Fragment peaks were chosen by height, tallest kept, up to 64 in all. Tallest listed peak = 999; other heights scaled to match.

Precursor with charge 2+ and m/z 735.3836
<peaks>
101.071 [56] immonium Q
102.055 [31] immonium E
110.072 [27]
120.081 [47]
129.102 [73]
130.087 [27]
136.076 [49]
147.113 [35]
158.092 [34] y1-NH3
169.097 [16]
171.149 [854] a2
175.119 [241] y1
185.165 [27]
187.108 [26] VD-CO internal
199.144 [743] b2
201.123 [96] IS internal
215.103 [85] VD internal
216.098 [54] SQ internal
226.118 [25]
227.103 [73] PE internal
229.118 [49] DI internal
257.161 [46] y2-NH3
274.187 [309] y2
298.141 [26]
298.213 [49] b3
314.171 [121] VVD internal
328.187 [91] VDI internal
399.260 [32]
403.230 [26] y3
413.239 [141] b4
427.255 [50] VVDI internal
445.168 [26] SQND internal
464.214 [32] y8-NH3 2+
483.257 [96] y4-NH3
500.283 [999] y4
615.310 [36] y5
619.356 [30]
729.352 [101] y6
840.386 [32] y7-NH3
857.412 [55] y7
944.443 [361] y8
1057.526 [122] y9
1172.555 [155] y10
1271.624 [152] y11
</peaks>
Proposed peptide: VVVDISQNDPEVR (confidence 0.99)
Elemental formula: C62H104N18O23
Calculated mass: 1468.7522 Da
Precursor mass error: +0.3 ppm
Matched intensity: 93%
Bonds covered: 11 of 12
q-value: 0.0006
Measured neutral mass: 1468.753 Da
Specificity: one end was not made by the enzyme
Order not shown by the fragments: none

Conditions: Taxonomy: Rattus norvegicus. The study defines the protein composition of scent marks deposited by female rats and compares it with voided urine and clitoral gland extracts to identify the tissue origin of scent proteins. Samples come from Brown Norway and Wistar Han laboratory females and from wild-caught females, and were analysed by label-free quantitative proteomics. Sample conditions: method: nanoLC-MS/MS, data-dependent acquisition, label-free. Protein digestion was performed with trypsin.